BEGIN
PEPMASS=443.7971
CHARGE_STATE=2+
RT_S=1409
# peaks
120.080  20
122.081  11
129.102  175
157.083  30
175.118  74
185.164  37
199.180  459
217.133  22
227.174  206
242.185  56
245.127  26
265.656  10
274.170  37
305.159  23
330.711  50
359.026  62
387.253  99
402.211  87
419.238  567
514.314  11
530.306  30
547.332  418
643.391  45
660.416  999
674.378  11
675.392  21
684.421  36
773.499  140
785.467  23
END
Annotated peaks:
m/z 175.118: y1 +R
m/z 419.238: y3 +PF
m/z 547.332: y4 +K
m/z 274.170: y4++
m/z 660.416: y5 +I
m/z 330.711: y5++
m/z 773.499: y6 +I
m/z 387.253: y6++
m/z 227.174: b2 +II
m/z 305.159: y2-NH3
m/z 402.211: y3-NH3
m/z 530.306: y4-NH3
m/z 265.656: y4-NH3++
m/z 643.391: y5-NH3
m/z 199.180: a2
m/z 217.133: PF-CO internal
m/z 242.185: IK internal
m/z 245.127: PF internal
m/z 120.080: immonium F
Candidate: IIIKPFR (very high)
Precursor mass error: -0.4 ppm
Backbone bonds with an ion: 5 of 6
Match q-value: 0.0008
Order not shown by the fragments: P5-F6

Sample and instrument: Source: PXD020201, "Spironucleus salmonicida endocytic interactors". The material is from Spironucleus salmonicida. Native anti-HA co-immunoprecipitation from wild-type and HA-CHC transgenic S. salmonicida trophozoites without cross-linking; SDS-PAGE, Instant blue staining, in-gel trypsin digestion; label-free LC-MS/MS on Orbitrap Fusion Lumos; Scaffold spectral-count filtering. The peptides come from proteins digested with trypsin. Spectra were acquired on Orbitrap Fusion Lumos.